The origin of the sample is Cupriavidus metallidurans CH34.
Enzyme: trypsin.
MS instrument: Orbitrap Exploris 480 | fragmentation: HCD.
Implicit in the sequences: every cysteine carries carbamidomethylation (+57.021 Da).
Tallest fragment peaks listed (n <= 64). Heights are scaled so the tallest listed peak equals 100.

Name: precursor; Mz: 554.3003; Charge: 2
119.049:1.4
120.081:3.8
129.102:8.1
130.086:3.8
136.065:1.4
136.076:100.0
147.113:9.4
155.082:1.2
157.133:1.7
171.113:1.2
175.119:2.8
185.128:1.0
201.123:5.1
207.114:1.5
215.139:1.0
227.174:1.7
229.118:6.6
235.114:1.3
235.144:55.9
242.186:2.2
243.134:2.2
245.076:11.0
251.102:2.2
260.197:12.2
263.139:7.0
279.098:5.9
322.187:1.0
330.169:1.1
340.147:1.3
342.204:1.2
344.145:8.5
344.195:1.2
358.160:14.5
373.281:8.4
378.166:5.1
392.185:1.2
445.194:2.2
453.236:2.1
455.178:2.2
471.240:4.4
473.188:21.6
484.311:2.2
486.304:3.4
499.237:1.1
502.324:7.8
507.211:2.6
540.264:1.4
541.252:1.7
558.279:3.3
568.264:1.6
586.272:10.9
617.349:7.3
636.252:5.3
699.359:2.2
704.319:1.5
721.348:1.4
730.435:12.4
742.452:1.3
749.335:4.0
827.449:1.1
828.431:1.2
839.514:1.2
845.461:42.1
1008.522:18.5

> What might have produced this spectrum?
VYDLDELLK - 99%

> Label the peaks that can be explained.
imm(Y) = 136.076 | a(2) = 235.144 | y(7) = 845.461 | DLDE internal = 473.188 | y(8) = 1008.522 | LDE internal = 358.160 | y(6) = 730.435 | y(2) = 260.197 | DE internal = 245.076 | y(1) = 147.113 | DLD internal = 344.145 | y(3) = 373.281 | y(1)-H2O = 129.102 | y(4) = 502.324 | y(5) = 617.349 | b(2) = 263.139 | DL internal = 229.118 | YD internal = 279.098 | DL-CO internal = 201.123 | b(3) = 378.166 | y(1)-NH3 = 130.086 | YDLD internal = 507.211 | y(4)-H2O = 484.311 | YD-CO internal = 251.102 | y(2)-H2O = 242.186 | EL internal = 243.134 | LL internal = 227.174 | y(7)-NH3 = 828.431 | y(7)-H2O = 827.449 | EL-CO internal = 215.139

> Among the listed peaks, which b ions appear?
b2 and b3.

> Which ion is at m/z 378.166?
The signal at m/z 378.166 is annotated b(3): the first 3 residues (VYD), charge 1+.

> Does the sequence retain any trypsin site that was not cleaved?
None present.